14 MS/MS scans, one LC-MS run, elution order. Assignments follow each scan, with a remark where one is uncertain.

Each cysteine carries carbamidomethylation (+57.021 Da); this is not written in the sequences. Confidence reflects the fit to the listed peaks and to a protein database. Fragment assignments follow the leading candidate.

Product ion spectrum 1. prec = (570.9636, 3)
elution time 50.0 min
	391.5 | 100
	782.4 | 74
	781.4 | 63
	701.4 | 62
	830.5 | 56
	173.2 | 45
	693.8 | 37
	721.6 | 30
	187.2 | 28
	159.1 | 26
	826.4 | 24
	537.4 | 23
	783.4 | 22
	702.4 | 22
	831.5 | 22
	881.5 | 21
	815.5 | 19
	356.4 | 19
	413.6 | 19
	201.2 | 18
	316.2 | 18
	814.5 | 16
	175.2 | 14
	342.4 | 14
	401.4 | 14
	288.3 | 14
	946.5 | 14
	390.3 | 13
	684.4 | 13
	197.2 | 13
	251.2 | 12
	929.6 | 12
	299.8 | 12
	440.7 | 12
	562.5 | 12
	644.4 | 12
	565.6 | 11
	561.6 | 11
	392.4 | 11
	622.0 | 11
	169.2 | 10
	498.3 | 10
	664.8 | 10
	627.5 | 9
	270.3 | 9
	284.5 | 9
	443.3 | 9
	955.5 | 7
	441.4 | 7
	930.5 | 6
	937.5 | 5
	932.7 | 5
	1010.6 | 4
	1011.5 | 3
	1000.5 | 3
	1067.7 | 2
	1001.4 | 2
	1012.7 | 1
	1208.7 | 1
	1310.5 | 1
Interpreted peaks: 391.5 b7 2+, 782.4 b7, 701.4 y6, 830.5 y7, 721.6 y13 2+, 783.4 b7 M+1, 702.4 y6 M+1, 831.5 y7 M+1, 881.5 b8, 356.4 b6 2+, 201.2 y3 2+, 175.2 y1, 401.4 y3, 288.3 y2, 929.6 y8, 299.8 b5 2+, 644.4 y5, 627.5 y5-NH3, 270.3 y2-H2O or b2, 441.4 b8 2+, 930.5 y8 M+1, 1010.6 b9, 1011.5 b9 M+1, 1000.5 y9, 1067.7 b10, 1001.4 y9 M+1, 1310.5 b12
Putative IDs:
* (+26.02)-NEGRDLAVEGNEIIR, 0.85
Matched intensity: 52%; Bond coverage: 10 of 14; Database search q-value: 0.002

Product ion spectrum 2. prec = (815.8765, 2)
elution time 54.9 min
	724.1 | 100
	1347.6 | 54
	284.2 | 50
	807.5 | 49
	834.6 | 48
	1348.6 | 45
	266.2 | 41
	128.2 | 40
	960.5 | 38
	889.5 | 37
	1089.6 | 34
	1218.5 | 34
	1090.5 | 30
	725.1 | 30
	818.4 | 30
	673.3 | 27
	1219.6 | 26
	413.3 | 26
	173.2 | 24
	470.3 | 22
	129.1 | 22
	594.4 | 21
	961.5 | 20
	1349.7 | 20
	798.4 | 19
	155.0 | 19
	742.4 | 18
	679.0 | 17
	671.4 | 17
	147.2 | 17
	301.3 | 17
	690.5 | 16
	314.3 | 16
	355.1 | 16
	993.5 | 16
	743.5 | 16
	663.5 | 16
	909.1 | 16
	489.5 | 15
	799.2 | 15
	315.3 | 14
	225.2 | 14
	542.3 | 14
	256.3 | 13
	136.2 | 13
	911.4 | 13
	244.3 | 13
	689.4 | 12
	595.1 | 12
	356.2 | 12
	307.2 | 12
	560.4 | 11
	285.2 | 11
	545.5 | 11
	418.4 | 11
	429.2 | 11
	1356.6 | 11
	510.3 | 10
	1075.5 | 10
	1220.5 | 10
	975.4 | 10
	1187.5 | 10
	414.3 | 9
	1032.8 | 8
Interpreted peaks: 1347.6 y13, 284.2 b2, 1348.6 y13 M+1, 266.2 b2-H2O, 128.2 a1, 960.5 y10, 889.5 y9, 1089.6 y11, 1218.5 y12, 818.4 y8, 1219.6 y12 M+1, 413.3 b3, 961.5 y10 M+1, 742.4 b6, 671.4 b5, 147.2 y1, 542.3 b4, 256.3 a2, 689.4 y7, 560.4 y6, 545.5 y11 2+, 418.4 y4, 414.3 b3 M+1
Putative IDs:
* (+42.01)-LQEEEAAEEAAEAAK, 0.80

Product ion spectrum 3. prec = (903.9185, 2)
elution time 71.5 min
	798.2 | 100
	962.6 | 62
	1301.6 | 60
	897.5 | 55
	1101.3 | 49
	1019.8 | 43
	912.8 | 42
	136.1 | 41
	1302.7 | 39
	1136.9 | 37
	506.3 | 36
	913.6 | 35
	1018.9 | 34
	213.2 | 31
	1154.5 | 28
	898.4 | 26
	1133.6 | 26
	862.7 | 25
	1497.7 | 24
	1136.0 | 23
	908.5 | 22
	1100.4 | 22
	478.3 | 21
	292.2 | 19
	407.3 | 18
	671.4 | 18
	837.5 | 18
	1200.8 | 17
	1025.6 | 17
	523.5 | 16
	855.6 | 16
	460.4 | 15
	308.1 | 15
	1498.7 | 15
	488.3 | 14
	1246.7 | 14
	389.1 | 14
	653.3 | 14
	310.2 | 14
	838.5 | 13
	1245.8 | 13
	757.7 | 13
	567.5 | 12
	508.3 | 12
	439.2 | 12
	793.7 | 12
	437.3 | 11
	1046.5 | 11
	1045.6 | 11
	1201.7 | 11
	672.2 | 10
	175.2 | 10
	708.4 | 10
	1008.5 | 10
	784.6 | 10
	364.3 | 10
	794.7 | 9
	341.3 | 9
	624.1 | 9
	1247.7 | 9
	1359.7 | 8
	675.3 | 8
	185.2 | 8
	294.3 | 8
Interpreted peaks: 798.2 y13 2+, 1301.6 y10, 897.5 y7, 136.1 Imm-Y, 1302.7 y10 M+1, 506.3 b5, 213.2 b2, 1154.5 y9, 898.4 y7 M+1, 1497.7 y12, 478.3 a5, 292.2 b3-H2O, 407.3 b4, 671.4 y5, 1025.6 y8, 1498.7 y12 M+1, 488.3 b5-H2O, 653.3 b6 or y5-H2O, 310.2 b3, 439.2 y3, 672.2 y5 M+1, 1008.5 y8-NH3, 185.2 a2
Putative IDs:
* (+26.02)-EGPPVFEQPEMTYEK, 0.85
Matched intensity: 45%; Bond coverage: 9 of 14; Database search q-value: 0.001

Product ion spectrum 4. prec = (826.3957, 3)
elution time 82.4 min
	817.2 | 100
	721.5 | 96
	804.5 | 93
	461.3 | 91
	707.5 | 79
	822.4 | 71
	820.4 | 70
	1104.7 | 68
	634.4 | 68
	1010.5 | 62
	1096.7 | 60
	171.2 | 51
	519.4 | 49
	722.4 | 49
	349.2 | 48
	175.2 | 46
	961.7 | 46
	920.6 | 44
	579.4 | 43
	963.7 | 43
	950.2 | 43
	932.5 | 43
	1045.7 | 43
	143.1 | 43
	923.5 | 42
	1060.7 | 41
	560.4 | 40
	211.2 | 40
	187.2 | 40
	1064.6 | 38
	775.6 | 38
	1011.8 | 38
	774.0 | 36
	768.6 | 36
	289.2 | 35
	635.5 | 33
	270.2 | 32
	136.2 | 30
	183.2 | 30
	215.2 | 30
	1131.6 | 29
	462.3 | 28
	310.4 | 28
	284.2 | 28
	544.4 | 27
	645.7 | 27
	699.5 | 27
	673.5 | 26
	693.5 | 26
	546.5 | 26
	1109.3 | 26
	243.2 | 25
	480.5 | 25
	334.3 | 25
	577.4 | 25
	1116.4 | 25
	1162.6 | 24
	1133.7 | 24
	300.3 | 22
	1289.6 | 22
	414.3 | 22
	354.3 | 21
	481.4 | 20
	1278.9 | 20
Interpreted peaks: 804.5 y8, 1104.7 y20 2+, 634.4 y6, 171.2 b2, 519.4 y5, 349.2 y3, 175.2 y1, 579.4 b6, 950.2 y17 2+, 932.5 y9, 635.5 y6 M+1, 270.2 b3, 699.5 y12 2+, 693.5 b13 2+, 480.5 b5
Putative IDs:
* GLVPLVGSNNESW(+31.99)CQGLDGLSSR, 0.80

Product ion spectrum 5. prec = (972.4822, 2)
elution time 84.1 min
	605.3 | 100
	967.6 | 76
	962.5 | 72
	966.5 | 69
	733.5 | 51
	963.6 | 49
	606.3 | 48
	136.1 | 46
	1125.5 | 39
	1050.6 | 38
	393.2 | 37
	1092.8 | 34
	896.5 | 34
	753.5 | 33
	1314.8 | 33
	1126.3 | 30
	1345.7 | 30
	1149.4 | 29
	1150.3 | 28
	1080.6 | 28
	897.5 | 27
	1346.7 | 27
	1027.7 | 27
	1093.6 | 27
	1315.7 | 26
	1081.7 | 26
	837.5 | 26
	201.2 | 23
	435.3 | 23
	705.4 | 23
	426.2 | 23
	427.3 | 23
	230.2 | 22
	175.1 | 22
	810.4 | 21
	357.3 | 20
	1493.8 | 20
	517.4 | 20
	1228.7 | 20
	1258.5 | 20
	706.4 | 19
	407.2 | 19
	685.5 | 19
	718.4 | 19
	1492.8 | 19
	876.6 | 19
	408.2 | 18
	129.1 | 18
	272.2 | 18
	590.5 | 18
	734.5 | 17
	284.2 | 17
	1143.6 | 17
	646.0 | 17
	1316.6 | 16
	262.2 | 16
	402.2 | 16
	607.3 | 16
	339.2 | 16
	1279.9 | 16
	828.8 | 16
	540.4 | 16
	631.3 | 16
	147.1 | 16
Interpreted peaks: 605.3 y6, 967.6 y9, 733.5 y7, 606.3 y6 M+1, 136.1 Imm-Y, 393.2 y4-H2O, 896.5 y8, 1314.8 y12, 1080.6 y10, 1315.7 y12 M+1, 201.2 a2, 357.3 b3, 517.4 b4, 734.5 y7 M+1, 339.2 b3-H2O
Putative IDs:
* Q(+0.98)VQCISFIAYKPPSFTG, 0.95
Matched intensity: 32%; Bond coverage: 8 of 16

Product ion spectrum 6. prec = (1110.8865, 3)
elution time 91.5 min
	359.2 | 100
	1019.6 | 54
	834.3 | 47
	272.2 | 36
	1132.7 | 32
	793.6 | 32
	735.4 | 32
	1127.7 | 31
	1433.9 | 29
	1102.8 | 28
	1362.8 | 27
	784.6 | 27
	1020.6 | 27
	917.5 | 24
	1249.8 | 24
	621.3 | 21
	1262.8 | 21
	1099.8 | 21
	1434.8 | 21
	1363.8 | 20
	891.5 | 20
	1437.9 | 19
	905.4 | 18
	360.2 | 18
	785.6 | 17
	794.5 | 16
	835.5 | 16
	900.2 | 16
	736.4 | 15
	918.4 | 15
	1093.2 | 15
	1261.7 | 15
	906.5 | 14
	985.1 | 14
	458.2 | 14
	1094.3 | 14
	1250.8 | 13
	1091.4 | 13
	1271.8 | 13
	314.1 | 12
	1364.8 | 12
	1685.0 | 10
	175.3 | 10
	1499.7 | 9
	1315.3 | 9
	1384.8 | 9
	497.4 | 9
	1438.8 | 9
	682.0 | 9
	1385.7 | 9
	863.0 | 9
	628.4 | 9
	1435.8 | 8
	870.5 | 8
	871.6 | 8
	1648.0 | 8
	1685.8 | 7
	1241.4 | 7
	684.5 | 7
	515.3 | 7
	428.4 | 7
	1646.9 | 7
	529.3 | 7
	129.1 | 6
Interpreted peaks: 359.2 y3, 1019.6 y9, 834.3 y7 or b16-H2O 2+, 272.2 y2, 1132.7 y10, 793.6 b15 2+, 735.4 y6, 1127.7 b10, 1433.9 y13, 1102.8 y22 2+, 1362.8 y12, 1020.6 y9 M+1, 917.5 b8, 621.3 y5, 1434.8 y13 M+1, 1363.8 y12 M+1, 905.4 y8, 360.2 y3 M+1, 900.2 b18 2+, 736.4 y6 M+1, 918.4 b8 M+1, 1261.7 y11, 985.1 b20 2+, 458.2 y4, 1271.8 b12, 314.1 b3, 1685.0 b16, 175.3 y1, 1384.8 b13, 682.0 y12 2+, 1385.7 b13 M+1, 1648.0 y16 M+1, 1685.8 b16 M+1, 1646.9 y16
Putative IDs:
* (+26.02)-SAEYMTHAPLGSLNSVGGVATEINAVNYVSPR, 0.50

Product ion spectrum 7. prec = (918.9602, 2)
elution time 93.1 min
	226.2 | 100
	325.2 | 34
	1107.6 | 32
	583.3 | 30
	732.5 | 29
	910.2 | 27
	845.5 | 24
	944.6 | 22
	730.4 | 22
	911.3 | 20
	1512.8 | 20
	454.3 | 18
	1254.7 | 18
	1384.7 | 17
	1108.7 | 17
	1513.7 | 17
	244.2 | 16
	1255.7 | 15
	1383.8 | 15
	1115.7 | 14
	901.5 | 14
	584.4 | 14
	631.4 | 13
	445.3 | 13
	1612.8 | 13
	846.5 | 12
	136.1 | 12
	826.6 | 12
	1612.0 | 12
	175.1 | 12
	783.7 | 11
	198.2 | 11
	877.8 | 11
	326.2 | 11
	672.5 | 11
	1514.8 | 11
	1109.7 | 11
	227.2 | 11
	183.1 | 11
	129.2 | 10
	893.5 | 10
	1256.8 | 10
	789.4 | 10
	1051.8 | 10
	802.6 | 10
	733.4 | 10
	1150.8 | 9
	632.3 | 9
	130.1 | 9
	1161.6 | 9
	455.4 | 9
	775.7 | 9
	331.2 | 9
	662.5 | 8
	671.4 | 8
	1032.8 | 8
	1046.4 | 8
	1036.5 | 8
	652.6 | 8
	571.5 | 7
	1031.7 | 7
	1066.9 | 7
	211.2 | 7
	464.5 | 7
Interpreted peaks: 226.2 b2, 325.2 b3, 1107.6 y9, 583.3 b5, 732.5 y6, 910.2 prec-H2O 2+, 845.5 y7, 944.6 y8, 730.4 b6, 1512.8 y12, 454.3 b4, 1254.7 y10, 1108.7 y9 M+1, 1513.7 y12 M+1, 244.2 y2, 1255.7 y10 M+1, 1383.8 y11, 584.4 b5 M+1, 631.4 y5, 445.3 y4, 1612.8 y13 M+1, 846.5 y7 M+1, 136.1 Imm-Y, 1612.0 y13, 198.2 a2, 129.2 y1-H2O, 893.5 b7, 733.4 y6 M+1, 331.2 y3
Putative IDs:
* (+26.02)-AQVEEFYVITWNSPK, 0.90
Matched intensity: 63%; Bond coverage: 12 of 14; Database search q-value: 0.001

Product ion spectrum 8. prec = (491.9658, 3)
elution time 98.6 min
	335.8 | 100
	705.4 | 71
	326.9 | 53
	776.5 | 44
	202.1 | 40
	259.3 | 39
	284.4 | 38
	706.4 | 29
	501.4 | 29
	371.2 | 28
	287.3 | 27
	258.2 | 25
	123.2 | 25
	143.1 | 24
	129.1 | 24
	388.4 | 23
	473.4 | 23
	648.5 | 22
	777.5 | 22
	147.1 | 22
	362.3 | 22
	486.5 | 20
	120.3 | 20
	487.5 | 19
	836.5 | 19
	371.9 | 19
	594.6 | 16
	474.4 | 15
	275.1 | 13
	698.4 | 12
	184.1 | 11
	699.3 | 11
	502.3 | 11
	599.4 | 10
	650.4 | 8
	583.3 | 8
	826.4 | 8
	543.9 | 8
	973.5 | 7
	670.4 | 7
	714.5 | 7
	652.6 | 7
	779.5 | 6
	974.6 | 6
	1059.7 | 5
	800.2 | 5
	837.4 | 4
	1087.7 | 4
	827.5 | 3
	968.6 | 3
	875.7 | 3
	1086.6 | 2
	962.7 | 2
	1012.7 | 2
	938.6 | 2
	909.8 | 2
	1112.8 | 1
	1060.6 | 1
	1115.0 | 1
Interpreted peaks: 705.4 y6, 776.5 y7, 259.3 a2, 706.4 y6 M+1, 501.4 y4, 371.2 y3-NH3, 287.3 b2, 258.2 y2-NH3, 129.1 y1-H2O, 388.4 y3, 648.5 y5, 777.5 y7 M+1, 147.1 y1, 120.3 Imm-F, 594.6 y11 2+, 275.1 y2, 698.4 b6, 502.3 y4 M+1, 599.4 b5, 826.4 b8, 543.9 b10 2+, 973.5 b9, 1059.7 y10, 827.5 b8 M+1, 875.7 y8, 1086.6 b10, 962.7 y9, 1060.6 y10 M+1
Putative IDs:
* (+26.02)-FLKPSVAGFLLQK, 0.75

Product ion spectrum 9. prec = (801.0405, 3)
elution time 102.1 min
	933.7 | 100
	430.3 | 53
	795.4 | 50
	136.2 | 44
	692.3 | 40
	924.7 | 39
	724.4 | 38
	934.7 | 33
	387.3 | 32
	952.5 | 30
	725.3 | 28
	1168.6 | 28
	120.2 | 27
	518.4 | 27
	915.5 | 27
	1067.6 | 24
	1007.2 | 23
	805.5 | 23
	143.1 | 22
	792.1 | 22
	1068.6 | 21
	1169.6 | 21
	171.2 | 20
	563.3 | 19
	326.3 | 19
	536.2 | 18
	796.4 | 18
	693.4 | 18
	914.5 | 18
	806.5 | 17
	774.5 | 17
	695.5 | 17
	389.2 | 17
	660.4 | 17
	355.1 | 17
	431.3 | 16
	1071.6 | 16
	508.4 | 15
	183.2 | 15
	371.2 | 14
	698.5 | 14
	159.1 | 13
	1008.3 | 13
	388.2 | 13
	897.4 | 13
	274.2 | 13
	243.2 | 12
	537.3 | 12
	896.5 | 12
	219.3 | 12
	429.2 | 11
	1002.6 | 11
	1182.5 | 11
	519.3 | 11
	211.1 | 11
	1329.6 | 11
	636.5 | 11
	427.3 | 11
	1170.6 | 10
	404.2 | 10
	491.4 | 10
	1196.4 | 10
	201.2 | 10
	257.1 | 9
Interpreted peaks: 933.7 y16 2+, 430.3 y3-H2O, 795.4 prec-H2O 3+, 692.3 y5, 952.5 y7, 1168.6 y9, 120.2 Imm-F, 1067.6 y8, 1007.2 y17 2+, 805.5 y6, 143.1 a2, 1068.6 y8 M+1, 1169.6 y9 M+1, 171.2 b2, 563.3 y4, 536.2 b5, 693.4 y5 M+1, 389.2 b4, 431.3 y3-H2O M+1, 371.2 b4-H2O, 274.2 a3
Putative IDs:
* GLMSFPLDGNNSTDFIEDW(+15.99)VK, 0.40

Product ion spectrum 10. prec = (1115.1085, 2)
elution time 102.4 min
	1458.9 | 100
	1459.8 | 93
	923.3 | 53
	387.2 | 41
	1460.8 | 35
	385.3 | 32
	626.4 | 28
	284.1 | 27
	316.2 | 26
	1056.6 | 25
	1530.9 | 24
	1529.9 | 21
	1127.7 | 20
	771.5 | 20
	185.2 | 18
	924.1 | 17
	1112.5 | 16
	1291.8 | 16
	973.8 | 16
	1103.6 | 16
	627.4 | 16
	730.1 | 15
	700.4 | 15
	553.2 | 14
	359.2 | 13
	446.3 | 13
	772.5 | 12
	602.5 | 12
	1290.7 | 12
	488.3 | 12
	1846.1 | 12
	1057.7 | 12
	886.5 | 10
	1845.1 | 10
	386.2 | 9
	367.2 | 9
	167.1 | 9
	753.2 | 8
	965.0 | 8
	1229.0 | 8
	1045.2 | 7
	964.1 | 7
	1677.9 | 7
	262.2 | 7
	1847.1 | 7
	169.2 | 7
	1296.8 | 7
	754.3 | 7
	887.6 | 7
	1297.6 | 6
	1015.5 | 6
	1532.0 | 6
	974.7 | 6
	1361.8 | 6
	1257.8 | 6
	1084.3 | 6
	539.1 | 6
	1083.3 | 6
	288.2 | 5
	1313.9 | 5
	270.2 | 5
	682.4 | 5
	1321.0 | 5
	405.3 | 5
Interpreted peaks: 1458.9 y15, 1459.8 y15 M+1, 923.3 y19 2+, 385.3 b4, 284.1 b3, 1056.6 y11, 1530.9 y16 M+1, 1529.9 y16, 1127.7 y12, 771.5 b8, 185.2 b2, 973.8 y20 2+, 730.1 y15 2+, 700.4 b7, 553.2 b6, 359.2 y3, 446.3 y4, 772.5 y8, 602.5 y6, 1290.7 y13, 1846.1 y19 M+1, 1057.7 y11 M+1, 886.5 y9, 1845.1 y19, 386.2 b4 M+1, 367.2 b4-H2O, 167.1 b2-H2O, 887.6 y9 M+1, 1361.8 y14, 682.4 b7-H2O
Putative IDs:
* (+42.01)-AAVTPAFAPAYAGINGLGVSLAR, 0.80

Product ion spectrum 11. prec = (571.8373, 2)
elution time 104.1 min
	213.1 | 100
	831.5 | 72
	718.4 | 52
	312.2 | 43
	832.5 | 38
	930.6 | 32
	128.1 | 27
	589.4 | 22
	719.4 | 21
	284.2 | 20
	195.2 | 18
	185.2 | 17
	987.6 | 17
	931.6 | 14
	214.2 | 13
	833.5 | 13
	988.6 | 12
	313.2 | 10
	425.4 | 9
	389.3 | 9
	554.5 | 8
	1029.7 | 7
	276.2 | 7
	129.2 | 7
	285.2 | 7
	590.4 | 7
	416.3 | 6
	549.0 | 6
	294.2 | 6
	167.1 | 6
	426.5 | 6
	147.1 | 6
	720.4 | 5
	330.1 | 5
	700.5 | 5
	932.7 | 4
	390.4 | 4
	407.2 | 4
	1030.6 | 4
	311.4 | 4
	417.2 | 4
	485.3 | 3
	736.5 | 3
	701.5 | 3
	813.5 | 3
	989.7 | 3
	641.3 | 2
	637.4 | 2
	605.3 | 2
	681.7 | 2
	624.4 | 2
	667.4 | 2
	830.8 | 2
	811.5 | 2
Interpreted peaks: 213.1 b2, 831.5 y7, 718.4 y6, 312.2 b3, 832.5 y7 M+1, 930.6 y8, 128.1 a1, 589.4 y5, 719.4 y6 M+1, 284.2 a3, 195.2 b2-H2O, 185.2 a2, 987.6 y9, 931.6 y8 M+1, 988.6 y9 M+1, 425.4 b4, 389.3 y3, 554.5 b5, 276.2 y2, 590.4 y5 M+1, 416.3 y7 2+, 294.2 b3-H2O, 147.1 y1, 700.5 y6-H2O, 736.5 b7-H2O, 813.5 y7-H2O, 641.3 b6
Putative IDs:
* (+42.01)-IGVIESLLEK, 0.85
Matched intensity: 81%; Bond coverage: 9 of 9; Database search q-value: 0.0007

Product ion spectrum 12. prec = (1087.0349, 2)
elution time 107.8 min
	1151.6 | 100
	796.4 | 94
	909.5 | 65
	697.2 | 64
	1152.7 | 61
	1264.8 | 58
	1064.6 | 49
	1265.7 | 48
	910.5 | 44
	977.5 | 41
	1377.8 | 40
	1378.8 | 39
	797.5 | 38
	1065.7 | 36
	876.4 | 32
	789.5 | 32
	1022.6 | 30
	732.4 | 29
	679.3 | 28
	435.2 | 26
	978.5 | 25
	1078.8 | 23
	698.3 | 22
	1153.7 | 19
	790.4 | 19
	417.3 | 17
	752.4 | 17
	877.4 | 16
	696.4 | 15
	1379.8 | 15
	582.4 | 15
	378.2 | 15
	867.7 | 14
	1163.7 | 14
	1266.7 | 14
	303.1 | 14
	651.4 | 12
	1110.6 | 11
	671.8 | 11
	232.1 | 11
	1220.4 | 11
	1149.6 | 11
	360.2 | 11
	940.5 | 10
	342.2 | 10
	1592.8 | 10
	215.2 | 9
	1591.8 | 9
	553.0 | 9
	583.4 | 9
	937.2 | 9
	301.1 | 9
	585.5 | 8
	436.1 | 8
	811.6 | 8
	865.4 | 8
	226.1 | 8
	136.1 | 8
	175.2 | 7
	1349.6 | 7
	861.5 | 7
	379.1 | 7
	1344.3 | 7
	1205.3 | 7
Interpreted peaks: 1151.6 y12, 796.4 b7, 909.5 b8, 697.2 b6, 1152.7 y12 M+1, 1264.8 y13, 1064.6 y11, 1265.7 y13 M+1, 910.5 b8 M+1, 977.5 y10, 1377.8 y14, 1378.8 y14 M+1, 797.5 b7 M+1, 1065.7 y11 M+1, 876.4 y9, 789.5 y8, 1022.6 b9, 732.4 y7, 679.3 b6-H2O, 435.2 b4, 978.5 y10 M+1, 698.3 b6 M+1, 790.4 y8 M+1, 417.3 y4 or b4-H2O, 877.4 y9 M+1, 582.4 b5, 378.2 b3, 303.1 y3, 232.1 y2, 360.2 b3-H2O, 215.2 b2, 1591.8 y16 or b16-H2O, 436.1 b4 M+1, 136.1 Imm-Y, 175.2 y1
Putative IDs:
* (+26.02)-TSYGFDVLLSSTSGPAFNAGR, 0.85
Matched intensity: 78%; Bond coverage: 16 of 20; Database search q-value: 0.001

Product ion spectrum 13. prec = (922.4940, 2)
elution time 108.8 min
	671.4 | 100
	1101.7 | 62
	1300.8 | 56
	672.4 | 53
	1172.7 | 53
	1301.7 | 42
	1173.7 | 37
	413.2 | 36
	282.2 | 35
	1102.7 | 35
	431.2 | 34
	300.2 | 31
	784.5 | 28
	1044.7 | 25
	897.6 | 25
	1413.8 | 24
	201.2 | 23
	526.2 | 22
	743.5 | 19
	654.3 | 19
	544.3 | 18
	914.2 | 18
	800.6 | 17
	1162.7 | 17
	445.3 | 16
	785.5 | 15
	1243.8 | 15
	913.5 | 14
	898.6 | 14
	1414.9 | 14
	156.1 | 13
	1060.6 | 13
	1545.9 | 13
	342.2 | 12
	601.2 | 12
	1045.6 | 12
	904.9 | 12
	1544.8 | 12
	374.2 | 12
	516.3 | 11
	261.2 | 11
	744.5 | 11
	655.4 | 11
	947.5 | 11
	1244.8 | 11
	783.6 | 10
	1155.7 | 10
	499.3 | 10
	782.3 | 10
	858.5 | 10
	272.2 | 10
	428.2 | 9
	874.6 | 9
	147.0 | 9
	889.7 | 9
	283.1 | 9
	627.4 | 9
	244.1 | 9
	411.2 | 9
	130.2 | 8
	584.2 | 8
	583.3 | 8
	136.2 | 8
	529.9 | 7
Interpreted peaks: 671.4 y6, 1101.7 y10, 1300.8 y13, 1172.7 y11, 1301.7 y13 M+1, 413.2 b3-H2O, 282.2 b2-H2O, 1102.7 y10 M+1, 431.2 b3, 300.2 b2, 784.5 y7, 1044.7 y9, 897.6 y8, 1413.8 y14, 201.2 a1, 526.2 b4-H2O, 743.5 b7, 654.3 b6-H2O, 544.3 b4, 445.3 y4, 785.5 y7 M+1, 1243.8 y12, 913.5 prec-H2O 2+, 898.6 y8 M+1, 1414.9 y14 M+1, 1060.6 b10, 1545.9 y15 M+1, 601.2 b5, 1045.6 y9 M+1, 1544.8 y15, 374.2 y3, 516.3 a4, 261.2 y2, 744.5 b7 M+1, 947.5 b9, 1244.8 y12 M+1, 1155.7 b11-H2O or y11-NH3, 782.3 b8-H2O, 272.2 a2, 147.0 y1, 244.1 y2-NH3, 130.2 y1-NH3, 583.3 b5-H2O
Putative IDs:
* (+42.01)-WAMLGAAGFIIPEALNK, 0.70

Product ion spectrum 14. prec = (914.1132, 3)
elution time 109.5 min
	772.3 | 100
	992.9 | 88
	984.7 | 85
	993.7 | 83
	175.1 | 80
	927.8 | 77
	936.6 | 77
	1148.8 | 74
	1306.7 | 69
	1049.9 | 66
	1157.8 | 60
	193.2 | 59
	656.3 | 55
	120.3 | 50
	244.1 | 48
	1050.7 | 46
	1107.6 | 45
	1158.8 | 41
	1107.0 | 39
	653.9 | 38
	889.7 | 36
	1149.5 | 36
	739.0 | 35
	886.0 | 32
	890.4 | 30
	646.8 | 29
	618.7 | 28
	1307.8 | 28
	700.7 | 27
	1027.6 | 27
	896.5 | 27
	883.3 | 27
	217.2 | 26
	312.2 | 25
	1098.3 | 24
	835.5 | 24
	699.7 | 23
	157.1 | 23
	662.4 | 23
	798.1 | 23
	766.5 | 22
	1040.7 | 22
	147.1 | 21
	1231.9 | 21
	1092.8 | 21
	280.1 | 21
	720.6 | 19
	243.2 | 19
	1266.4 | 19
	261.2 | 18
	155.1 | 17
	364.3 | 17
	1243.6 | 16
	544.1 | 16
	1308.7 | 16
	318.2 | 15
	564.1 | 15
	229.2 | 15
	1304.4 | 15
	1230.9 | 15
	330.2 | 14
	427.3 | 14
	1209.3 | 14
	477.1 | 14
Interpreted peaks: 772.3 b21 3+, 992.9 b18 2+, 936.6 b17 2+, 1306.7 b12, 1049.9 b19 2+, 1157.8 b21 2+, 193.2 y2, 120.3 Imm-F, 1107.0 b20 2+, 653.9 b12 2+, 886.0 b16 2+, 1307.8 b12 M+1, 1098.3 b20-H2O 2+, 835.5 b15 2+, 662.4 b18 3+, 1040.7 b19-H2O 2+, 280.1 y3, 155.1 b2, 364.3 b4-H2O, 1230.9 b22 2+, 427.3 y4
Putative IDs:
* GPLNNWATHLSDPLH(+15.99)TTIIDTFSSS, 0.45
* GPLNNWATHLSDP(+15.99)LHTTIIDTFSSS, 0.25

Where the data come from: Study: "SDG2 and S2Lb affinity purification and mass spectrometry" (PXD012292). The sample was taken from Arabidopsis thaliana. Affinity purification-mass spectrometry was used to identify proteins interacting with the Arabidopsis histone H3K4 methyltransferase SDG2 and the COMPASS-like subunit S2Lb. Immunoprecipitates from myc-SDG2 and S2Lb-GFP expressing seedlings were compared with wild-type seedling controls across biological replicates. Sample details: material: seedlings; time: 10 days old. The proteins had been digested by trypsin. Which instrument? Orbitrap Fusion. Expect fragment mass errors of up to 0.5 m/z.